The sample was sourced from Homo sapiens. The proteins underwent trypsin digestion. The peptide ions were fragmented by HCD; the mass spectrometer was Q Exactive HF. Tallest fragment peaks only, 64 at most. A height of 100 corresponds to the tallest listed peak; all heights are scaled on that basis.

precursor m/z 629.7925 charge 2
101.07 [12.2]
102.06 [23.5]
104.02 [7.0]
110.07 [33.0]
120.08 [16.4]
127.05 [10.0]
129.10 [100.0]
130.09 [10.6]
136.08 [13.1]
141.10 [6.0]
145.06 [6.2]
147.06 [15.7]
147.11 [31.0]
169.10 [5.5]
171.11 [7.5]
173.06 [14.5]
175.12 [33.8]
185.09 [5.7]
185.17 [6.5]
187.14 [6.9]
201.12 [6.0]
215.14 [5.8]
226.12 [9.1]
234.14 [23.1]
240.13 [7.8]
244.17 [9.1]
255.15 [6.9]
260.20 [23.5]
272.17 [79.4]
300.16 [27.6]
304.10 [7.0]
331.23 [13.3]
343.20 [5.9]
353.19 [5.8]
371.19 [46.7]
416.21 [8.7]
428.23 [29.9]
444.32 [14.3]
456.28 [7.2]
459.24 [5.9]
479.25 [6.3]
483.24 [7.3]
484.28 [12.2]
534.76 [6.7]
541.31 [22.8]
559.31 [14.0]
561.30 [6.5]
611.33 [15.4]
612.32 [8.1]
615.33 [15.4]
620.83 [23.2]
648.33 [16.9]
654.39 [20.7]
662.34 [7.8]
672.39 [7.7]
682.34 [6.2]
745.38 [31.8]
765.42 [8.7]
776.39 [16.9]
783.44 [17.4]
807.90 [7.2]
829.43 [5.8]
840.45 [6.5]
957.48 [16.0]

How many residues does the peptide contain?
Its length is 11 residues.

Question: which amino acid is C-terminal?
Lysine, K.

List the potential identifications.
GDEC[+71.0371]ELLGHSK
Confidence: 90%

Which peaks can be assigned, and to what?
{"y1-H2O": 129.10, "immonium H": 110.07, "y1": 147.11, "y4": 428.23, "immonium E": 102.06, "y2": 234.14, "y5": 541.31, "y6": 654.39, "y7": 783.44, "y8": 957.48, "b2": 173.06, "y1-NH3": 130.09, "y7-H2O": 765.42, "y9-H2O²⁺": 534.76, "y8²⁺": 479.25, "a2": 145.06}

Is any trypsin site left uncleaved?
Zero missed sites.

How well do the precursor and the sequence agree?
Error +3.6 ppm vs. calculated m/z 629.7903.

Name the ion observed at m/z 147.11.
m/z 147.11 is identified as y1, representing the last residue (K), charge 1+.

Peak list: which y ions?
y1, y2, y4, y5, y6, y7 and y8.